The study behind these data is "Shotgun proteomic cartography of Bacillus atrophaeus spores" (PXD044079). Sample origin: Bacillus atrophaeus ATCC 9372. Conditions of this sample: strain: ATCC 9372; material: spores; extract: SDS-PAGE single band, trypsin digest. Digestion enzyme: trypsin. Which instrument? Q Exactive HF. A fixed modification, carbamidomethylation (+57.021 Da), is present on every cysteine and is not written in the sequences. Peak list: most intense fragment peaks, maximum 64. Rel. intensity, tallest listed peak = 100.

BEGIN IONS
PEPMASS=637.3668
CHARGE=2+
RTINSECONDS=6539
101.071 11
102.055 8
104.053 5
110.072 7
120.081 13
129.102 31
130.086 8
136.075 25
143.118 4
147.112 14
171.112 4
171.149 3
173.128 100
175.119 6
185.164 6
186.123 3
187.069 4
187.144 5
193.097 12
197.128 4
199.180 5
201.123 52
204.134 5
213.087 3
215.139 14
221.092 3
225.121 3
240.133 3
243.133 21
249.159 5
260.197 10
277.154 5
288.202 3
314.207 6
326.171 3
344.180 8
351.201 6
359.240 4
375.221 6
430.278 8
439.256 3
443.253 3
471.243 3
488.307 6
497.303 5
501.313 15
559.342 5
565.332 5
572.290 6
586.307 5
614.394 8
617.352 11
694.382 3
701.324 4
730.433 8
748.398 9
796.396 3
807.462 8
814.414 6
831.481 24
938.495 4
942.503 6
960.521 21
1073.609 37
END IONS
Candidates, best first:
- TVLETIELDIK - very high, 99%
Formula: C57H100N12O20
Matched intensity: 63%
Backbone bonds with an ion: 9 of 10
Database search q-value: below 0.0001
Protein: Cardiolipin synthase (BATR1942_16555, A0ABM5M1Y3)
Position in protein: 358-368
Taxon: Bacillus atrophaeus
Measured neutral mass: 1272.719 Da
Residues whose order the peaks leave open: T1-V2
Ion assignments:
- 147.112: y1
- 260.197: y2
- 375.221: y3
- 488.307: y4
- 617.352: y5
- 730.433: y6
- 831.481: y7
- 960.521: y8
- 1073.609: y9
- 201.123: b2
- 314.207: b3
- 443.253: b4
- 129.102: y1-H2O
- 130.086: y1-NH3
- 942.503: y8-H2O
- 173.128: a2
- 187.144: internal TI-CO
- 197.128: internal TI-H2O
- 215.139: internal TI
- 225.121: internal LE-H2O
- 243.133: internal LE
- 326.171: internal LET-H2O
- 344.180: internal LET
- 471.243: internal IELD
- 102.055: immonium E